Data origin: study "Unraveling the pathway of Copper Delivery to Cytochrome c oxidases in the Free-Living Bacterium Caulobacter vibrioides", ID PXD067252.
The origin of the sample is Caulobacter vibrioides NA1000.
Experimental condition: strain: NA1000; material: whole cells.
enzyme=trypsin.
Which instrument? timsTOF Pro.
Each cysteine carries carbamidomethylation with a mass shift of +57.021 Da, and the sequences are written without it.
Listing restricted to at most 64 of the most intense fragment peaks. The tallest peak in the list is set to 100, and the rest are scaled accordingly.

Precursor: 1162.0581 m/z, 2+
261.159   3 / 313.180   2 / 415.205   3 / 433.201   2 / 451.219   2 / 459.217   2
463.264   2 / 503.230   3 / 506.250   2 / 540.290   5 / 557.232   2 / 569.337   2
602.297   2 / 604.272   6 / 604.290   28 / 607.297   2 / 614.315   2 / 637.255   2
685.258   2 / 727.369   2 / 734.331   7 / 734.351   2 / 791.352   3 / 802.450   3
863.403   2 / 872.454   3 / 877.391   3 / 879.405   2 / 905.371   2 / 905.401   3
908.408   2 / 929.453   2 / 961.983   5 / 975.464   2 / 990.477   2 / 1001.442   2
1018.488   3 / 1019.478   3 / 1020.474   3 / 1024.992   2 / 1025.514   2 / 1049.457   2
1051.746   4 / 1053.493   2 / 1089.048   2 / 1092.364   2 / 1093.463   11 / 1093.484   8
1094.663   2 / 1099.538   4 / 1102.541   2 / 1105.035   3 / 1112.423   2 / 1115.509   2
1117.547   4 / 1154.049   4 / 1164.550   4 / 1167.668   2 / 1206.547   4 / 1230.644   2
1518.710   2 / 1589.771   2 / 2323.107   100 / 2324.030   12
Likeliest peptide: FLDGATEGNLVITDSWPGQM[Oxidation]R
Assignment confidence: 99%
Mods: oxidation on M20 | Calculated monoisotopic mass: 2322.0950 Da | Error: +2.8 ppm | Explained intensity: 28% | Backbone bonds with an ion: 10 of 20 | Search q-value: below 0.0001 | Organism: Caulobacter vibrioides | Measured neutral mass: 2322.102 Da | Residues the ladder does not order: F1-L2, D3-G4, A5-E7, T13-D14, S15-W16, P17-R21
Matched peaks: 261.16 is b2, 415.21 is b4-H2O, 433.20 is b4, 540.29 is y5-CH4SO, 604.29 is y5, 734.33 is b7, 791.35 is b8, 877.39 is y7, 905.40 is b9, 990.48 is a10, 1001.44 is b10-NH3, 1018.49 is b10, 1093.46 is y9, 1099.54 is b11-H2O, 1117.55 is b11, 1206.55 is y10, 1230.64 is b12, 1589.77 is y14